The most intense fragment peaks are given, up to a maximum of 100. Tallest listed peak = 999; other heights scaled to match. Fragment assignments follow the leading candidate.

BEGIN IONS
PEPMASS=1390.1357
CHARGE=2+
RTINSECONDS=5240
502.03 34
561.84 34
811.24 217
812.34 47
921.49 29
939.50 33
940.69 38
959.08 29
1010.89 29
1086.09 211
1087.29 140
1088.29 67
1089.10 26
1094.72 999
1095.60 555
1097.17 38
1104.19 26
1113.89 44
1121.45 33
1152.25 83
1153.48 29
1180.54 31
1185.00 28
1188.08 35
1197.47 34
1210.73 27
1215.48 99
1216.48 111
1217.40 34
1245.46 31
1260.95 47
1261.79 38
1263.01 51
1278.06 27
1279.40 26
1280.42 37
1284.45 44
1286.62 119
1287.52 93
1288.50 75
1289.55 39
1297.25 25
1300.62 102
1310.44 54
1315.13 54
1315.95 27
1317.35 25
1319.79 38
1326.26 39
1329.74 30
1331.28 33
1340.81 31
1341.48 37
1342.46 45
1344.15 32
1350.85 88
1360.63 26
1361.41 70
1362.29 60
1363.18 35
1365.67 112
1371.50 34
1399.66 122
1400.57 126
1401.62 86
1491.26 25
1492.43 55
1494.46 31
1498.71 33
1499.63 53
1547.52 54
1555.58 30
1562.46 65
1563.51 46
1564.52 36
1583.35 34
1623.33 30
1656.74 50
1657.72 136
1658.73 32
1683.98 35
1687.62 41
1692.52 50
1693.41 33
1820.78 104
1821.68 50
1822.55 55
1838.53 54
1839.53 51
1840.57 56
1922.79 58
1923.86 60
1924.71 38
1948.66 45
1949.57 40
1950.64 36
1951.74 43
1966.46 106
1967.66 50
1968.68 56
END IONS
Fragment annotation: 502.03 y4, 811.24 y7 +PLV, 939.50 y8 +Q, 1215.48 y10 +EF, 1286.62 y11 +A, 1399.66 y12 +L, 1498.71 y13 +V, 1656.74 y15 +GT, 1922.79 y17 +CY, 1094.72 y20^2+ +PPA, 1197.47 y10-H2O, 1547.52 b16-NH3, 1152.25 a12, 812.34 y7 isotope, 1287.52 y11 isotope, 1400.57 y12 isotope, 1923.86 y17 isotope
First choice: CCAEANPPACYGTVLAEFQPLVEEPK
Assignment confidence: firm
Elemental formula: C122H187N29O39S3; Theoretical neutral mass: 2778.2703 Da; Bond coverage: 10 of 25; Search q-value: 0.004; Stretches of unproven order: C1-N6, P7-A9, C10-Y11, G12-T13, E17-F18, P20-V22, E23-K26

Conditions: Proteins were cut into peptides with trypsin. The fragments were produced by CID. Low-resolution MS/MS; allow 0.5 m/z on fragment masses.